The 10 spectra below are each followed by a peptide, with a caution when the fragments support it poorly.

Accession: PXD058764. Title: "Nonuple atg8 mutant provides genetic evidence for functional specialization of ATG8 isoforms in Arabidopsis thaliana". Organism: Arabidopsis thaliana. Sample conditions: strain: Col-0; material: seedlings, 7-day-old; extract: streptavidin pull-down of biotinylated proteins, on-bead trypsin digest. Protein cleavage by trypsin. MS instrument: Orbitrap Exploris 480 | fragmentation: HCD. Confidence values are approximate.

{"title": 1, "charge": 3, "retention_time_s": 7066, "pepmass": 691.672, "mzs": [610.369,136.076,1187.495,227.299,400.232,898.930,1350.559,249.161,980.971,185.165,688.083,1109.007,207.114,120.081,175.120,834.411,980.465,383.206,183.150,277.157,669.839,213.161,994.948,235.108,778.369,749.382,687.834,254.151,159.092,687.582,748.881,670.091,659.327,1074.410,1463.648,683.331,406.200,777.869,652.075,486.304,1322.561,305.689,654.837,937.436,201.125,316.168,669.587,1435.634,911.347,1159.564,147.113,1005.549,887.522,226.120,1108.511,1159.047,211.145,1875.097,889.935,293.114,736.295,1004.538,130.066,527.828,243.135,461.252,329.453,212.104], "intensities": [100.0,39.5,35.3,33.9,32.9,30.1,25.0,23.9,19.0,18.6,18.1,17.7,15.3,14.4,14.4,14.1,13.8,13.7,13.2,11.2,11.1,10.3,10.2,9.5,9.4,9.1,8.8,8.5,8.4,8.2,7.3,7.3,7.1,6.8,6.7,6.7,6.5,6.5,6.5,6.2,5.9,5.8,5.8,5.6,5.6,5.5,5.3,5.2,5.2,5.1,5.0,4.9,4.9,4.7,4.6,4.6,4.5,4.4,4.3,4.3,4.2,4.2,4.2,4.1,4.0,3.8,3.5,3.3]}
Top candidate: IYELMDAVDDYIPIPQR and a sodium ion in place of a proton (+21.982 Da), position not fixed by the fragments
Conf.: 90%
Alternative assignments: none
Ion assignments: 175.120 (y1); 400.232 (y3); 610.369 (y5); 305.689 (y5++); 654.837 (y11++); 777.869 (y13++); 834.411 (y14++); 898.930 (y15++); 980.465 (y16++); 277.157 (b2); 406.200 (b3); 1187.495 (b10); 1350.559 (b11); 1463.648 (b12); 383.206 (y3-NH3); 889.935 (y15-H2O++); 249.161 (a2); 1322.561 (a11); 183.150 (internal IP-CO); 211.145 (internal IP); 226.120 (internal PQ); 243.135 (internal EL); 293.114 (internal YE); 136.076 (imm(Y)); 778.369 (y13++ M+1); 980.971 (y16++ M+1)

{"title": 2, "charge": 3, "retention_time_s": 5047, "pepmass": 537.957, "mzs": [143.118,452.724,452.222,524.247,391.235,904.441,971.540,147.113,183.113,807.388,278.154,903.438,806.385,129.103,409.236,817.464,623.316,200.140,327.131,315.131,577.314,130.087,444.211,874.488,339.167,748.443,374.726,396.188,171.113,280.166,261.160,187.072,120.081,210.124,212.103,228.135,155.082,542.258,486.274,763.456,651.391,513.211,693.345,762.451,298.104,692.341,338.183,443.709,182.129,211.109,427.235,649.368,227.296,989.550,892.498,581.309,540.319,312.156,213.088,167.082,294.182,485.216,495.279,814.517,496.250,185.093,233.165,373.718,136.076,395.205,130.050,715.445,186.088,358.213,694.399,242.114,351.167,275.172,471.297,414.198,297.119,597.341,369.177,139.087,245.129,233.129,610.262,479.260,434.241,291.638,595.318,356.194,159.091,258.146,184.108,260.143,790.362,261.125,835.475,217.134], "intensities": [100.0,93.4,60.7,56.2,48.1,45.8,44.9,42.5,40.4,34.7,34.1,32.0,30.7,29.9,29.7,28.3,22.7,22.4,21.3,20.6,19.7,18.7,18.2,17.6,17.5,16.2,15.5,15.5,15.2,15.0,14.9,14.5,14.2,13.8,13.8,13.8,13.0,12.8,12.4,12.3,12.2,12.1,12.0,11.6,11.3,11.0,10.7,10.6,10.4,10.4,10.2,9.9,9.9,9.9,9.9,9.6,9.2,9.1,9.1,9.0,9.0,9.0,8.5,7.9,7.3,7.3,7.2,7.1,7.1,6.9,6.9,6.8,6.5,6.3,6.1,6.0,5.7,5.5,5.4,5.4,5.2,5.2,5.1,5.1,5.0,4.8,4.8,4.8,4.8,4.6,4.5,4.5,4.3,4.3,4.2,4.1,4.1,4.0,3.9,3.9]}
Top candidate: QVQGEVPGS[-18.0106]PIFIMK
Conf.: 90%
Alternative assignments: none
Molecular formula: C74H118N18O20S
Ion assignments: 147.113 (y1); 278.154 (y2); 391.235 (y3); 651.391 (y5); 748.443 (y6); 374.726 (y6++); 817.464 (y7); 409.236 (y7++); 874.488 (y8); 971.540 (y9); 486.274 (y9++); 228.135 (b2); 356.194 (b3); 542.258 (b5); 129.103 (y1-H2O); 130.087 (y1-NH3); 260.143 (y2-H2O); 261.125 (y2-NH3); 210.124 (b2-H2O); 211.109 (b2-NH3); 338.183 (b3-H2O); 339.167 (b3-NH3); 395.205 (b4-H2O); 396.188 (b4-NH3); 524.247 (b5-H2O); 623.316 (b6-H2O); 200.140 (a2); 280.166 (internal S[-18.0106]PI); 297.119 (internal QGE-H2O); 315.131 (internal QGE); 358.213 (internal PIF); 414.198 (internal VQGE); 427.235 (internal S[-18.0106]PIF); 434.241 (internal PGS[-18.0106]PI); 471.297 (internal PIFI); 581.309 (internal PGS[-18.0106]PIF); 120.081 (imm(F))

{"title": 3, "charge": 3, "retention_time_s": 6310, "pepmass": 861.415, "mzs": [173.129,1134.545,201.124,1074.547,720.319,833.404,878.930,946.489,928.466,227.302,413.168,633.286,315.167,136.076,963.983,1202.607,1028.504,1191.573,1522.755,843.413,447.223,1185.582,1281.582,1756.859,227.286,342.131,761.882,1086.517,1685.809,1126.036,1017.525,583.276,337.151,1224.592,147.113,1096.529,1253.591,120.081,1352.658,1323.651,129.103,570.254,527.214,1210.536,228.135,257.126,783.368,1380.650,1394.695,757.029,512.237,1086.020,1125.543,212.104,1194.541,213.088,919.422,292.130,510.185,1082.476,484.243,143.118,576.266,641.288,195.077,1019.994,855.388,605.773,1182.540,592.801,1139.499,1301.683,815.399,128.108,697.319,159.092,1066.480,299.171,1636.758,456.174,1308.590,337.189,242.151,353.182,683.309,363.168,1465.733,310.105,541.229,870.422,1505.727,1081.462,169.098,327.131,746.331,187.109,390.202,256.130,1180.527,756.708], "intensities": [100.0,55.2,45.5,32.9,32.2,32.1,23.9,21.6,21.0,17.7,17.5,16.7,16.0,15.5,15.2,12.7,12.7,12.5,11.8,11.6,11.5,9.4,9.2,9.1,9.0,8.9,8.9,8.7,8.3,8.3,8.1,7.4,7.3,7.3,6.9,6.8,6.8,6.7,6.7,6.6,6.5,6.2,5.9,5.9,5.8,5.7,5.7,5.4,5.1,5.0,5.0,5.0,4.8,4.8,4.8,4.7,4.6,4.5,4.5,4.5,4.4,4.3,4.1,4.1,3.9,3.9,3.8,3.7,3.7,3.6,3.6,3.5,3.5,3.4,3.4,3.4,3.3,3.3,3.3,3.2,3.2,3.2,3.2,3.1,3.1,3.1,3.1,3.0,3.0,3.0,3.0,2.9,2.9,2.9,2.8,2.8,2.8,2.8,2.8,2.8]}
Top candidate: unassigned

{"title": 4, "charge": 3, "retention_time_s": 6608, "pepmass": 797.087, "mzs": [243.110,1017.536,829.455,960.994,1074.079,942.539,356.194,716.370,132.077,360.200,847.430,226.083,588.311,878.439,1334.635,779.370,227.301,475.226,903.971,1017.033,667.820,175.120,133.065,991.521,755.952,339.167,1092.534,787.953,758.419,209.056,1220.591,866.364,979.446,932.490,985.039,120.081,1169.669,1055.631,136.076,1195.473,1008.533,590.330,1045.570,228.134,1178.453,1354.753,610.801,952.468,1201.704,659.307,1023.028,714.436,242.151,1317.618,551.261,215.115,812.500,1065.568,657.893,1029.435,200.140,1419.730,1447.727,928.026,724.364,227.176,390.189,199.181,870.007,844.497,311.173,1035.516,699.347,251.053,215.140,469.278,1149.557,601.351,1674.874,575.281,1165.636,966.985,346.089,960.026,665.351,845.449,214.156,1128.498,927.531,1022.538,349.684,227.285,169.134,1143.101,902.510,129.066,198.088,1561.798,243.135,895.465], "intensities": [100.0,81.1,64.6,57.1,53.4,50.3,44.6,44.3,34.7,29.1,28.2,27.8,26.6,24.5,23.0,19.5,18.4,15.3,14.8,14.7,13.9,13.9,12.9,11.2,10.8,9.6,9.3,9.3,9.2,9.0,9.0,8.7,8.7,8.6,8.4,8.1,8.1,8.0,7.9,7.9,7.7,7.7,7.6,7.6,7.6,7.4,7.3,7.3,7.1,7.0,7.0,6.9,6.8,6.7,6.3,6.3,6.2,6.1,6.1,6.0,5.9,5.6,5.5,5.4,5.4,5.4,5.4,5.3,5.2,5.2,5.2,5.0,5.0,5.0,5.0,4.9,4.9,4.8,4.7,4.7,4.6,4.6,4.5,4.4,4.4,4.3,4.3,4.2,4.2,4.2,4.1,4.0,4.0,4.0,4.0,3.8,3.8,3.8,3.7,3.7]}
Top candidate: NQILNLTTDNANILLQIDNAR plus a sodium ion in place of a proton (+21.982 Da), site not determined
Conf.: 90%
Alternative assignments: none
Source protein: Keratin, type I cytoskeletal 10 (KRT10, P13645)
Ion assignments: 175.120 (y1); 360.200 (y3); 475.226 (y4); 588.311 (y5); 716.370 (y6); 829.455 (y7); 942.539 (y8); 1055.631 (y9); 1169.669 (y10); 1354.753 (y12); 847.430 (y15++); 903.971 (y16++); 960.994 (y17++); 1017.536 (y18++); 1074.079 (y19++); 243.110 (b2); 356.194 (b3); 469.278 (b4); 1035.516 (b9); 1149.557 (b10); 1220.591 (b11); 1334.635 (b12); 1447.727 (b13); 699.347 (y6-NH3); 349.684 (y6-H2O++); 895.465 (y16-NH3++); 1008.533 (y18-H2O++); 1065.568 (y19-NH3++); 226.083 (b2-NH3); 339.167 (b3-NH3); 1317.618 (b12-NH3); 215.115 (a2); 1419.730 (a13); 199.181 (internal IL-CO); 200.140 (internal LN-CO); 214.156 (internal QI-CO); 215.140 (internal LT); 227.176 (internal IL); 228.134 (internal LN); 242.151 (internal QI)

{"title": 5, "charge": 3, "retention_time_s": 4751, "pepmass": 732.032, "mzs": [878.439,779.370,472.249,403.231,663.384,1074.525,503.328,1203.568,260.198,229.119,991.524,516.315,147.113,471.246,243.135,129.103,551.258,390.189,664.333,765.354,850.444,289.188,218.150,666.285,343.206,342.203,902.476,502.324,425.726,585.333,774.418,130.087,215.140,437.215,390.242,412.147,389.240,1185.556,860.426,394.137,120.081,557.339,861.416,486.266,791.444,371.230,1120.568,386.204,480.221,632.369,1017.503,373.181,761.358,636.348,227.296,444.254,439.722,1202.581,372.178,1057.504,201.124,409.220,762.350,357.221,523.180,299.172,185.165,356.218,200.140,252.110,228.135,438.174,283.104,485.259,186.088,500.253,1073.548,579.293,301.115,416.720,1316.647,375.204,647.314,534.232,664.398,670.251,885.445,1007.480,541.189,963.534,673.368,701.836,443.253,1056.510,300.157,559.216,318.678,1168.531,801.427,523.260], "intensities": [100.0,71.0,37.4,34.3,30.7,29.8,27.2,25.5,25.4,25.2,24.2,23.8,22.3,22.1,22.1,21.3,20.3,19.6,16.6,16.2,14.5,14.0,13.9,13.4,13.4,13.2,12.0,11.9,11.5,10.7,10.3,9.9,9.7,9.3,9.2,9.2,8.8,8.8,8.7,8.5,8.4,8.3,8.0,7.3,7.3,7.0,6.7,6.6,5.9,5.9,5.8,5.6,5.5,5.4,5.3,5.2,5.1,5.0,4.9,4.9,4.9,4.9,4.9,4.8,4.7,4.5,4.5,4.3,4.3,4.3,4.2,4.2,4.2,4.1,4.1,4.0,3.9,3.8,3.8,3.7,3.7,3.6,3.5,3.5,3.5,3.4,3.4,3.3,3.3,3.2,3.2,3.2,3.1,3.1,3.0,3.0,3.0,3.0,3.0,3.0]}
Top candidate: LGEHNIDVLEGN[-17.0265]EQFINAAK
Conf.: 75%
Alternative assignments: none of these 25%
Ion assignments: 147.113 (y1); 218.150 (y2); 289.188 (y3); 403.231 (y4); 516.315 (y5); 663.384 (y6); 791.444 (y7); 1017.503 (y9); 1074.525 (y10); 1203.568 (y11); 1316.647 (y12); 300.157 (b3); 437.215 (b4); 551.258 (b5); 779.370 (b7); 390.189 (b7++); 878.439 (b8); 439.722 (b8++); 991.524 (b9); 1120.568 (b10); 129.103 (y1-H2O); 130.087 (y1-NH3); 200.140 (y2-H2O); 201.124 (y2-NH3); 386.204 (y4-NH3); 774.418 (y7-NH3); 902.476 (y8-H2O); 500.253 (y9-H2O++); 1056.510 (y10-H2O); 1057.504 (y10-NH3); 1185.556 (y11-H2O); 534.232 (b5-NH3); 647.314 (b6-NH3); 761.358 (b7-H2O); 762.350 (b7-NH3); 860.426 (b8-H2O); 861.416 (b8-NH3); 409.220 (a4); 523.260 (a5); 850.444 (a8); 963.534 (a9); 186.088 (internal NA); 215.140 (internal LE-CO); 228.135 (internal NI); 229.119 (internal ID); 243.135 (internal LE); 252.110 (internal HN); 299.172 (internal INA); 342.203 (internal VLE); 375.204 (internal FIN); 412.147 (internal GN[-17.0265]EQ); 438.174 (internal GEHN); 480.221 (internal HNID); 120.081 (imm(F))

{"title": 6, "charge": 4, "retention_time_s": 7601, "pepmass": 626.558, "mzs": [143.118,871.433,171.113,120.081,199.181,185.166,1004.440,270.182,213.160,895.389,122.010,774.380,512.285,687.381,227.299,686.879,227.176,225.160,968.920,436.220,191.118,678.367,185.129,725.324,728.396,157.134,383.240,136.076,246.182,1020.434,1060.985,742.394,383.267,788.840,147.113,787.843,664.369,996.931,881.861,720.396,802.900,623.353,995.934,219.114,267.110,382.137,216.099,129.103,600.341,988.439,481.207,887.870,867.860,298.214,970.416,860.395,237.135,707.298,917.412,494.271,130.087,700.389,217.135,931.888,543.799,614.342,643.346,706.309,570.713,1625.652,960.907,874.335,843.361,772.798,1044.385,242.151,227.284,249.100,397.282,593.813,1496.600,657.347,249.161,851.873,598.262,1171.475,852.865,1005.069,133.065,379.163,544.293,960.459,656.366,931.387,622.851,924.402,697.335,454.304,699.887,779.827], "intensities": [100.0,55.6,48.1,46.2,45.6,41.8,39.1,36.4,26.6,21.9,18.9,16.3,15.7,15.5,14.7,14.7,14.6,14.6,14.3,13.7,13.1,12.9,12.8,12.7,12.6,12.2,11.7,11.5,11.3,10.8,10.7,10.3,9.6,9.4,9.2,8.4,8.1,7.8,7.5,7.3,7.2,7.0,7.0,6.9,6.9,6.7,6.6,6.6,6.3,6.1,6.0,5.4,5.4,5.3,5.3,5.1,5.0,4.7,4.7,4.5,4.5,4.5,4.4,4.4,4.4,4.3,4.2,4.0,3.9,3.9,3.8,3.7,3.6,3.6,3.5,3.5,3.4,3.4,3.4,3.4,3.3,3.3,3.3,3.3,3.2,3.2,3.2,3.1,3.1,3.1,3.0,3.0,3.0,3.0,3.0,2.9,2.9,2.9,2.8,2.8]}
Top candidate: unassigned

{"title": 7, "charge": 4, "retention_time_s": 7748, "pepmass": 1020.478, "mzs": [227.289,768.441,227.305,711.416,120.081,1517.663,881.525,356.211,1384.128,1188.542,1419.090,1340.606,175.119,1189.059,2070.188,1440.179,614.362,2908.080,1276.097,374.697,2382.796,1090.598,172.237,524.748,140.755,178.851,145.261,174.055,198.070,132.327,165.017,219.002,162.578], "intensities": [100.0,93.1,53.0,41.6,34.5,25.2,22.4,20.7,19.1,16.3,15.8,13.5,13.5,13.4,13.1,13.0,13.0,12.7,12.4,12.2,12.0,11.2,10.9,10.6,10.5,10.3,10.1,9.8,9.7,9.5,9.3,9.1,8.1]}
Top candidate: TGAQAIHPGYGFLSESSDFAQLC[+45.9877]EDSGLTFIGPPASAIR + a sodium ion in place of a proton (+21.982 Da) (site open)
Conf.: 40%
Alternative assignments: none of these 60%
Ion assignments: 175.119 (y1); 614.362 (y6); 711.416 (y7); 356.211 (y7++); 768.441 (y8); 881.525 (y9); 1188.542 (y22++); 1440.179 (y27++); 1419.090 (b27++); 1517.663 (b29-NH3++); 120.081 (imm(F))

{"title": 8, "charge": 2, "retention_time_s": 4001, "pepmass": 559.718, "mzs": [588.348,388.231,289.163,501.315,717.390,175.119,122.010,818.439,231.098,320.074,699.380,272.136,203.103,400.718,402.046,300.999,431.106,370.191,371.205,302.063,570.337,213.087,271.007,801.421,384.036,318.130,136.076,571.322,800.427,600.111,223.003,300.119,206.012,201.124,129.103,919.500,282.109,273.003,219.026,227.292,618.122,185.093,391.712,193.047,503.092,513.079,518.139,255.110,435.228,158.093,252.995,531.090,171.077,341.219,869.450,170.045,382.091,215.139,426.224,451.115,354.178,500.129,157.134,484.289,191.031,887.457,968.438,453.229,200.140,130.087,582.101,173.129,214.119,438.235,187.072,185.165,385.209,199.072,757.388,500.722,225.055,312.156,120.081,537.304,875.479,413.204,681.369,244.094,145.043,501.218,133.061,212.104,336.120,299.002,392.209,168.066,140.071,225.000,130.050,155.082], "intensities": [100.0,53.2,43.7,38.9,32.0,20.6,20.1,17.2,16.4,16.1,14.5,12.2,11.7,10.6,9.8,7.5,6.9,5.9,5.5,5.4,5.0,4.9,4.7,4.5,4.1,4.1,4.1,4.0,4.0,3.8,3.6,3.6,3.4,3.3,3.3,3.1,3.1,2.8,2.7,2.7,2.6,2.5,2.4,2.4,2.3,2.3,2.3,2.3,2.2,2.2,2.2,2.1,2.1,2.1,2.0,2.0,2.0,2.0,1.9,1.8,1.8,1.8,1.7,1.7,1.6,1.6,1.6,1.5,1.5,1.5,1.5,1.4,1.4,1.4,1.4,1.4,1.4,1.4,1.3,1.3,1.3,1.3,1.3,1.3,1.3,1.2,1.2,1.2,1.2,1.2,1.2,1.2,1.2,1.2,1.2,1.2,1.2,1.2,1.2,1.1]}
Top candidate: C[+47.9847]C[+45.9877]TESLVNR
Conf.: 90%
Alternative assignments: none
Molecular formula: C40H71N13O18S3
Ion assignments: 175.119 (y1); 289.163 (y2); 388.231 (y3); 501.315 (y4); 588.348 (y5); 717.390 (y6); 818.439 (y7); 300.999 (b2); 402.046 (b3); 531.090 (b4); 618.122 (b5); 158.093 (y1-NH3); 272.136 (y2-NH3); 371.205 (y3-NH3); 484.289 (y4-NH3); 570.337 (y5-H2O); 571.322 (y5-NH3); 699.380 (y6-H2O); 800.427 (y7-H2O); 400.718 (y7-H2O++); 384.036 (b3-H2O); 513.079 (b4-H2O); 600.111 (b5-H2O); 273.003 (a2); 503.092 (a4); 173.129 (internal SL-CO); 201.124 (internal SL); 203.103 (internal TE-CO); 213.087 (internal TE-H2O); 214.119 (internal VN); 231.098 (internal TE); 300.119 (internal TES-H2O); 318.130 (internal TES)

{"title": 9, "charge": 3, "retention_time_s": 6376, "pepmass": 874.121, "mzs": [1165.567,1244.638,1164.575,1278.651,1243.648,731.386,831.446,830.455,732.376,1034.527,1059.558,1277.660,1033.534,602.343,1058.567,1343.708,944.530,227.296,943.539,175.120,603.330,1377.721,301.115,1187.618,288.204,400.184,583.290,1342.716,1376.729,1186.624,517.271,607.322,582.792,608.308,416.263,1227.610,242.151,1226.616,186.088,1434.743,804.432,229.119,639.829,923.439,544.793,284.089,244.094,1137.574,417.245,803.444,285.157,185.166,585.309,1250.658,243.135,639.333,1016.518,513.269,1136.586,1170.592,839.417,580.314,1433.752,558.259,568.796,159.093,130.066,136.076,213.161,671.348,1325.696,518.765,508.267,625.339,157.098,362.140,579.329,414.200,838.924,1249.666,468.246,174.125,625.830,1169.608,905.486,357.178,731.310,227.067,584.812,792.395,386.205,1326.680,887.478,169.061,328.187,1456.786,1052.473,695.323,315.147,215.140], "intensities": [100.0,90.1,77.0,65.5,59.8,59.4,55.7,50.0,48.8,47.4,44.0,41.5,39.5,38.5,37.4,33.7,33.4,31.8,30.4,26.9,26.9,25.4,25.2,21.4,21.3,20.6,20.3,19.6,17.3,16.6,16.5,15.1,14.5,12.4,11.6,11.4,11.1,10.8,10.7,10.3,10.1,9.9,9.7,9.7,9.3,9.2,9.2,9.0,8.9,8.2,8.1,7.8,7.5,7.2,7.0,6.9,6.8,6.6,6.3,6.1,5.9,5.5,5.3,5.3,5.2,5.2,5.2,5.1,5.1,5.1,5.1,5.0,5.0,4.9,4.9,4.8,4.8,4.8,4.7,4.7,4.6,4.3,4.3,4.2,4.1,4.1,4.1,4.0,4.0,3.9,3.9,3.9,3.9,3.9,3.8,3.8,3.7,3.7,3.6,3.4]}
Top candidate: LQVEHPVTEMIVGQ[+0.9840]DLVEWQIR
Conf.: 80%
Alternative assignments: LQVEHPVTEMIVGQDLVEWQ[+0.9840]IR 5%; none of these 15%
Ion assignments (best match): 175.120 (y1); 288.204 (y2); 416.263 (y3); 602.343 (y4); 731.386 (y5); 830.455 (y6); 943.539 (y7); 1058.567 (y8); 1187.618 (y9); 1244.638 (y10); 1343.708 (y11); 1456.786 (y12); 242.151 (b2); 607.322 (b5); 803.444 (b7); 1033.534 (b9); 517.271 (b9++); 1164.575 (b10); 582.792 (b10++); 1277.660 (b11); 639.333 (b11++); 1376.729 (b12); 1433.752 (b13); 839.417 (b15++); 1169.608 (y9-H2O); 1170.592 (y9-NH3); 1226.616 (y10-H2O); 1227.610 (y10-NH3); 1325.696 (y11-H2O); 1326.680 (y11-NH3); 508.267 (b9-H2O++); 579.329 (a5); 1136.586 (a10); 1249.666 (a11); 157.098 (internal VG); 185.166 (internal IV-CO); 213.161 (internal IV); 229.119 (internal VE); 315.147 (internal WQ); 328.187 (internal DLV); 357.178 (internal QVE); 362.140 (internal TEM); 558.259 (internal PVTEM); 671.348 (internal PVTEMI); 159.093 (imm(W)); 583.290 (b10++ M+1); 639.829 (b11++ M+1); 1377.721 (b12 M+1)

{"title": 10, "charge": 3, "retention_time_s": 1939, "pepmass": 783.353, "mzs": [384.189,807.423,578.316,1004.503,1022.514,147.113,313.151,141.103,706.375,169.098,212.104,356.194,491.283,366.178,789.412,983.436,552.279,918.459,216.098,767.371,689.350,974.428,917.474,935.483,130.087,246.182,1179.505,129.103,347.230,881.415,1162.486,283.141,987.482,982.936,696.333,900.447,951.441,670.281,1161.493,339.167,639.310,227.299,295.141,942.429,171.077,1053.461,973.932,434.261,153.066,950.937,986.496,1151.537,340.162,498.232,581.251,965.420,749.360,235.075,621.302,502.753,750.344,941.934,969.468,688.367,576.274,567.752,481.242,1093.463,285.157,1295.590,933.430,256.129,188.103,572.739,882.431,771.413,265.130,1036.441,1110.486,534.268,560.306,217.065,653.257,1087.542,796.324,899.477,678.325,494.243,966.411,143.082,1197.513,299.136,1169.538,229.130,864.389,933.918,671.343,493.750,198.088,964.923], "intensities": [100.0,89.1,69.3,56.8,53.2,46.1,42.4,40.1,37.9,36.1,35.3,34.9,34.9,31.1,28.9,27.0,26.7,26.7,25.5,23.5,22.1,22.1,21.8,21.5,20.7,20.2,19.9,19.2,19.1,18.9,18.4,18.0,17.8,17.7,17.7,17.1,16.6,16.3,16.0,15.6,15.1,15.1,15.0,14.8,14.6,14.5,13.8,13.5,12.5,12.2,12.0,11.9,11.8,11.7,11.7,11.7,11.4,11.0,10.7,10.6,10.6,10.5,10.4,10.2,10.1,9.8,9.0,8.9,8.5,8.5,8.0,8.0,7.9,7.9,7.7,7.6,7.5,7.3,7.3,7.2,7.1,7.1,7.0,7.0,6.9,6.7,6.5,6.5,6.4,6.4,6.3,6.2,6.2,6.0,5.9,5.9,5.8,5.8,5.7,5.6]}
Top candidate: APNTPASGANGDGSM[+15.9949]S[-18.0106]QTQSGSTVK
Conf.: 85%
Alternative assignments: none of these 15%
Molecular formula: C92H150N30O40S
Source protein: Protease 1 (P15636)
Ion assignments: 147.113 (y1); 246.182 (y2); 347.230 (y3); 434.261 (y4); 491.283 (y5); 578.316 (y6); 706.375 (y7); 807.423 (y8); 935.483 (y9); 1004.503 (y10); 502.753 (y10++); 1151.537 (y11); 576.274 (y11++); 1295.590 (y13); 982.936 (y21++); 169.098 (b2); 283.141 (b3); 384.189 (b4); 481.242 (b5); 552.279 (b6); 639.310 (b7); 696.333 (b8); 767.371 (b9); 881.415 (b10); 1053.461 (b12); 1110.486 (b13); 1197.513 (b14); 129.103 (y1-H2O); 130.087 (y1-NH3); 560.306 (y6-H2O); 688.367 (y7-H2O); 689.350 (y7-NH3); 789.412 (y8-H2O); 917.474 (y9-H2O); 918.459 (y9-NH3); 986.496 (y10-H2O); 987.482 (y10-NH3); 493.750 (y10-H2O++); 494.243 (y10-NH3++); 1087.542 (y11-CH4SO); 950.937 (y21-CH4SO++); 973.932 (y21-H2O++); 974.428 (y21-NH3++); 265.130 (b3-H2O); 366.178 (b4-H2O); 534.268 (b6-H2O); 621.302 (b7-H2O); 678.325 (b8-H2O); 749.360 (b9-H2O); 750.344 (b9-NH3); 864.389 (b10-NH3); 1036.441 (b12-NH3); 1093.463 (b13-NH3); 1179.505 (b14-H2O); 141.103 (a2); 356.194 (a4); 188.103 (internal NT-CO); 198.088 (internal S[-18.0106]Q); 212.104 (internal PN); 216.098 (internal NT); 217.065 (internal M[+15.9949]S[-18.0106]); 235.075 (internal SM[+15.9949]); 256.129 (internal PAS); 295.141 (internal PNT-H2O); 299.136 (internal S[-18.0106]QT); 313.151 (internal PNT); 498.232 (internal PASGAN); 951.441 (y21-CH4SO++ M+1); 983.436 (y21++ M+1)